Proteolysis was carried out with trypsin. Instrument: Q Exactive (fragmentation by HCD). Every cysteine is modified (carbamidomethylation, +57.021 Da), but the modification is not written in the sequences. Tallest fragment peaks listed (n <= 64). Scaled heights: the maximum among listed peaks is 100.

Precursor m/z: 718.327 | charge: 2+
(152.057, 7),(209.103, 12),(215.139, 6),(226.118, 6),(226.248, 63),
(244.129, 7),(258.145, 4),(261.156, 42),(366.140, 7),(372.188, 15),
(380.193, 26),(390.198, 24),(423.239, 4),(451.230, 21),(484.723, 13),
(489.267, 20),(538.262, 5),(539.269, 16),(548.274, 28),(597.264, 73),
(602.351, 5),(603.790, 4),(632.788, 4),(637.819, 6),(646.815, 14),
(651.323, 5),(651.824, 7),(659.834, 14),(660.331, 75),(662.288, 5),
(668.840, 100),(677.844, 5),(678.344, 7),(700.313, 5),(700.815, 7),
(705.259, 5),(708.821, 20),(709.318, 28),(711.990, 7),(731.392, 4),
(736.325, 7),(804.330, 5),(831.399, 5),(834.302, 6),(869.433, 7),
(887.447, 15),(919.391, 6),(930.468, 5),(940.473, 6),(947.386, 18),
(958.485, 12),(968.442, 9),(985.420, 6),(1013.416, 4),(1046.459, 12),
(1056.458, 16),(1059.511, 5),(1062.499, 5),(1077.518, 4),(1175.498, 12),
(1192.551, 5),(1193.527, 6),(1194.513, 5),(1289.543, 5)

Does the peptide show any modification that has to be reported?
Yes. On the peptide: phosphorylation on S6.

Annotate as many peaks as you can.
261.156 is y2 +NK, 390.198 is y3 +E, 489.267 is y4 +V, 602.351 is y5 +I, 731.392 is y6 +E, 985.420 is y8 +SS(+79.97), 1056.458 is y9 +A, 1193.527 is y10 +H, 597.264 is y10^2, 380.193 is b3 +LEH, 451.230 is b4 +A, 538.262 is b5 +S, 705.259 is b6 +S(+79.97), 834.302 is b7 +E, 947.386 is b8 +I, 1046.459 is b9 +V, 1175.498 is b10 +E, 1289.543 is b11 +N, 244.129 is y2-NH3, 372.188 is y3-H2O, 887.447 is y8-H3PO4, 958.485 is y9-H3PO4, 548.274 is y10-H3PO4^2, 736.325 is b7-H3PO4, 1077.518 is b10-H3PO4, 539.269 is b10-H3PO4^2, 215.139 is a2, 919.391 is a8, 709.318 is parent-H2O^2, 209.103 is HA internal

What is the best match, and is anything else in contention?
LEHASS(+79.97)EIVENK
How sure: fairly high
Other possibilities: LEHAS(+79.97)SEIVENK (very low)